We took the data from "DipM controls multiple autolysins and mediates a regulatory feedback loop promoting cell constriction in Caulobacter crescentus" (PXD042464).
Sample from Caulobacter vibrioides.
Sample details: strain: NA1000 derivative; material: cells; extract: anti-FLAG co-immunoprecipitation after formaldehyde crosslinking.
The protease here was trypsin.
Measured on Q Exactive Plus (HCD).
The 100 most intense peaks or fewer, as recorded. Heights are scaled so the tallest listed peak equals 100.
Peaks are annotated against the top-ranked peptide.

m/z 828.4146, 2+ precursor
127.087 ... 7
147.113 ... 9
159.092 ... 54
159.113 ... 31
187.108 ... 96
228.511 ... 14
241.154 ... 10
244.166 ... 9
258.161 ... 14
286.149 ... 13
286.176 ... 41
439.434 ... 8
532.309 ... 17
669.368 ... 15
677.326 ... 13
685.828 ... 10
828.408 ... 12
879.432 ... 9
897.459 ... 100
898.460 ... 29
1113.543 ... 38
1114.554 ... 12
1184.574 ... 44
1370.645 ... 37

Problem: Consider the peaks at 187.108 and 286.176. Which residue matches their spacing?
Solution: gap=99.068; residue=valine (V); residue mass=99.068

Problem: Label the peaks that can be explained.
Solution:
147.11  y1 +K
532.31  y5
669.37  y6 +H
897.46  y8 +PM
1113.54  y10 +TD
1184.57  y11 +A
1370.65  y12 +W
685.83  y12 2+
187.11  b2 +SV
286.18  b3 +V
159.11  a2
828.41  precursor 2+
159.09  immonium W
898.46  y8 13C
1114.55  y10 13C

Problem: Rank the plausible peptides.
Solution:
1. SVVWATDPMHGNTLK 0.99

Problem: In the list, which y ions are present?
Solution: y1, y5, y6, y8, y10, y11 and y12.

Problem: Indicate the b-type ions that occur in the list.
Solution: b2 and b3.

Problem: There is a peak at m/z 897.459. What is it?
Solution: The peak at m/z 897.459 is assigned to y8, which represents the last 8 residues (PMHGNTLK), charge 1+.

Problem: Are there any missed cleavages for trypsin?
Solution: Missed sites: 0.